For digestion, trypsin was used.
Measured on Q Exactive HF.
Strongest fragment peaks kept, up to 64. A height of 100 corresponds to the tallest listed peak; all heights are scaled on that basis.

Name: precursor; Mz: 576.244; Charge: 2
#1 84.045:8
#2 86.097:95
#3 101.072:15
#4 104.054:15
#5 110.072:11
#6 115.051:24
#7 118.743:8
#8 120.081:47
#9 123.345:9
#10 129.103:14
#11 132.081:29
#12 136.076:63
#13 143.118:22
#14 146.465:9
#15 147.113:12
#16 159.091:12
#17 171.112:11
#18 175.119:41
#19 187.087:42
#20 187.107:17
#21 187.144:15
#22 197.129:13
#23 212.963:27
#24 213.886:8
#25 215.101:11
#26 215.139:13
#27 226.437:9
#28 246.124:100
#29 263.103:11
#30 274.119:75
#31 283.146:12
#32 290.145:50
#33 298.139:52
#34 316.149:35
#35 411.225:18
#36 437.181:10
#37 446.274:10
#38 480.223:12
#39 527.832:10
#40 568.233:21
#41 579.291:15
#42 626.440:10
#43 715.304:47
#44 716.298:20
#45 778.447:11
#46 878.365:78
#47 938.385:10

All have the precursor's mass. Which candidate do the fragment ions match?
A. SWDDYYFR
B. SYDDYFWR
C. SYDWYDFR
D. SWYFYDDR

D

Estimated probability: 0.99
Labelled peaks: 246.124 -> a2 | 878.365 -> y6 | 274.119 -> b2 | 136.076 -> imm Y | 290.145 -> y2 | 120.081 -> imm F | 715.304 -> y5 | 175.119 -> y1 | 568.233 -> y4 | 159.091 -> imm W | 437.181 -> b3